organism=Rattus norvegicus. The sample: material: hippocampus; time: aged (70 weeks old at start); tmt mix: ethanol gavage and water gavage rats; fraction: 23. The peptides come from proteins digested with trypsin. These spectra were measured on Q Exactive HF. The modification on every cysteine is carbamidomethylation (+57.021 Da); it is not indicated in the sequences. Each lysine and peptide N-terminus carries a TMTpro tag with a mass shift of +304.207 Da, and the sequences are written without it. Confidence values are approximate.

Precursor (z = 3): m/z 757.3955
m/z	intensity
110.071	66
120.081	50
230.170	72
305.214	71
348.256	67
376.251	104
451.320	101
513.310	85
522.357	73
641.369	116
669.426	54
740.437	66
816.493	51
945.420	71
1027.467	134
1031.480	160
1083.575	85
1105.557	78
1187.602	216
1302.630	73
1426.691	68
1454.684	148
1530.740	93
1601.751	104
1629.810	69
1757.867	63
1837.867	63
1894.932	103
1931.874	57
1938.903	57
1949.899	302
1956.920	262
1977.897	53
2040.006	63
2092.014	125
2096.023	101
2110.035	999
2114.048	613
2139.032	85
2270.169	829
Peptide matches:
1) AHQVVEDGYEFFAK plus a sodium ion in place of a proton (+21.982 Da), site not determined	90%
Identified fragments:
y1: 451.320
y2: 522.357
y3: 669.426
y4: 816.493
y8: 1302.630
y10: 1530.740
y11: 1629.810
y12: 1757.867
y13: 1894.932
b1: 376.251
b2: 513.310
b3: 641.369
b4: 740.437
b7: 1105.557
b10: 1454.684
b11: 1601.751
a1: 348.256
a10: 1426.691
parent: 2270.169
Imm-H: 110.071
Imm-F: 120.081
tag ion: 305.214